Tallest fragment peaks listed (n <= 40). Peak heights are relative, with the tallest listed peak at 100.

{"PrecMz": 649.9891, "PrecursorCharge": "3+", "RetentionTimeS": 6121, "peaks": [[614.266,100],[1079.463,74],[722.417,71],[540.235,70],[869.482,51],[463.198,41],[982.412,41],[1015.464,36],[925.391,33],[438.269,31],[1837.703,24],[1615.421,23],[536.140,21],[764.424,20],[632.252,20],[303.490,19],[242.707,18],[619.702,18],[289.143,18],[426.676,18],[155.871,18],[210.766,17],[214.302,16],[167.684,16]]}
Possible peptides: {"[+57.0215]-LPGLLGNFPGPFEEEM[+15.9949]K": "30%"}
Ion assignments:
| m/z | ion |
|---|---|
| 438.269 | b4 |
| 463.198 | y7++ |
| 540.235 | y9++ |
| 632.252 | int(PFEEE) |
| 722.417 | b7 |
| 869.482 | b8 |
| 925.391 | y7 |
| 982.412 | y8 |
| 1015.464 | y9-CH4SO |
| 1079.463 | y9 |

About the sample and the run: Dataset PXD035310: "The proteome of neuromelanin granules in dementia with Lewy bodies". The sample was sourced from Homo sapiens. Cleavage enzyme: trypsin. Mass spectrometer Orbitrap Fusion Lumos, fragmentation HCD.